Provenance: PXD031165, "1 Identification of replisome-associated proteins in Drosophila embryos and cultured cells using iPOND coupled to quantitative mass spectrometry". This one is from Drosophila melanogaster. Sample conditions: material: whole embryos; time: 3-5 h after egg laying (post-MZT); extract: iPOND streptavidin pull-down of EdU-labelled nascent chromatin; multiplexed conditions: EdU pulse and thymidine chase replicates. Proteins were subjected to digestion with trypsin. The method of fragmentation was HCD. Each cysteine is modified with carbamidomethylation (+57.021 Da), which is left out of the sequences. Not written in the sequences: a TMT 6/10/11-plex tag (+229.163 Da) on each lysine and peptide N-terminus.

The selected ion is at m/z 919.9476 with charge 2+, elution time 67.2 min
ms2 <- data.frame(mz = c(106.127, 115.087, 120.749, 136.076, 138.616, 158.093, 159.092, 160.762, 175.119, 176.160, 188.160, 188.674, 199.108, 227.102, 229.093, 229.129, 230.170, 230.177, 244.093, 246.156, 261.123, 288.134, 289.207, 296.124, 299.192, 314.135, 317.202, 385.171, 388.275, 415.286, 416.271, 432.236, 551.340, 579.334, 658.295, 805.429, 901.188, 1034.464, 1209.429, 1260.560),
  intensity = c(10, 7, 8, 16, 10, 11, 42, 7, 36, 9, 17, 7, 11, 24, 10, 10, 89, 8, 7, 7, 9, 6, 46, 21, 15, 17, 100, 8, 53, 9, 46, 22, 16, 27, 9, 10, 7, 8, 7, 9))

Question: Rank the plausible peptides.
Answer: SVYPESASNNEWAR
Estimated probability: 99%

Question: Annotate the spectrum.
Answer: 317.202 -> b1; 230.170 -> whole tag; 388.275 -> a2; 289.207 -> a1; 416.271 -> b2; 159.092 -> immonium W; 175.119 -> y1; 579.334 -> b3; 227.102 -> int(PE); 432.236 -> y3; 296.124 -> int(PES-H2O); 314.135 -> int(PES); 136.076 -> immonium Y; 551.340 -> a3; 199.108 -> int(PE-CO); 158.093 -> y1-NH3; 229.129 -> y2-NH3; 229.093 -> int(NN); 805.429 -> b5; 1260.560 -> y11; 658.295 -> y5-NH3; 261.123 -> int(YP); 1034.464 -> y9; 385.171 -> int(PESA); 246.156 -> y2; 244.093 -> int(NE)

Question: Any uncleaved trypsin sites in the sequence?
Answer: No missed cleavages.

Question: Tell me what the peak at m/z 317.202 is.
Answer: The ion b1 accounts for m/z 317.202: the first residue (S), charge 1+.